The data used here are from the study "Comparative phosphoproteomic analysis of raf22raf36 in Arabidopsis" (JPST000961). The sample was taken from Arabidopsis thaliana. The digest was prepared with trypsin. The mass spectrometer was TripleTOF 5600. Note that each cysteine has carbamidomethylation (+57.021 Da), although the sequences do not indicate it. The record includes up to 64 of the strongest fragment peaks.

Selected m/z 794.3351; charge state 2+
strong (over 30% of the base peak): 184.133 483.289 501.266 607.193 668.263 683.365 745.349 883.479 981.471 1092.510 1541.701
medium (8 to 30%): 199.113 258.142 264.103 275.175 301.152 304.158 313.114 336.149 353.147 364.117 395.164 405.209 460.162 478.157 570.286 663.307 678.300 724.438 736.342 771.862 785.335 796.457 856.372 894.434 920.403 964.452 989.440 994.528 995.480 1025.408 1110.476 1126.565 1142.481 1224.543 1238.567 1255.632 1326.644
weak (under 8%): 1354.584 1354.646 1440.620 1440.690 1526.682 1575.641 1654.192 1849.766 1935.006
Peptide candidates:
1) M[Oxidation]SENESLLS[Phospho]PEQK (almost certain, 99%)
Modified residues: oxidation on M1 and phosphorylation on S9 | Formula: C61H103N16O29PS | Calculated mass: 1586.6535 Da | Matched intensity: 56% | Backbone bonds with an ion: 8 of 12 | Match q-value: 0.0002 | Neutral mass: 1586.656 Da | Stretches of unproven order: S2-E3, P10-E11, Q12-K13
Ion assignments:
745.349: precursor-H3PO4 2+
501.266: y4
883.479: y8-H3PO4
683.365: y6-H3PO4
668.263: y5
1092.510: y9-H2O
981.471: y8
364.117: b3
570.286: y5-H3PO4
920.403: b8
1255.632: y11-H3PO4
785.335: precursor-H2O 2+
894.434: y7
275.175: y2
796.457: y7-H3PO4
1126.565: y10-H3PO4
1224.543: y10
258.142: y2-NH3
478.157: b4
1440.620: y12